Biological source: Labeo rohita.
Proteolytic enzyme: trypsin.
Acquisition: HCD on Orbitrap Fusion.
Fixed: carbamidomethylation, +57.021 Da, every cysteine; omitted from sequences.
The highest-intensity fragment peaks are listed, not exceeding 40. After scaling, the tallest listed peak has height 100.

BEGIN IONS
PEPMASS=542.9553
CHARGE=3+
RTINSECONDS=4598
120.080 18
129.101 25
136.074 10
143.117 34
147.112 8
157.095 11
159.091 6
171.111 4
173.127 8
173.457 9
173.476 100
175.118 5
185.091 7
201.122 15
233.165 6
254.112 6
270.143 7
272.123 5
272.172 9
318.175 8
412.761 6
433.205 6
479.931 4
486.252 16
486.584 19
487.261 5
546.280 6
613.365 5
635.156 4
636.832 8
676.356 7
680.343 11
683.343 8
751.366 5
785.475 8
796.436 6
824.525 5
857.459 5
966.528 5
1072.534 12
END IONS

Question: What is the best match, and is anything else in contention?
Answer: GLPSSLFELHLDGNK - 0.99

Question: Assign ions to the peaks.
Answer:
  120.08 immonium F
  129.10 y1-H2O
  143.12 a2
  147.11 y1
  171.11 b2
  254.11 PSS-H2O internal
  272.12 PSS internal
  318.18 y3
  433.21 y4
  486.25 y13(3+)
  486.58 y13(3+) isotope
  546.28 y5
  636.83 y11(2+)
  680.34 y12(2+)
  683.34 y6
  796.44 y7
  1072.53 y9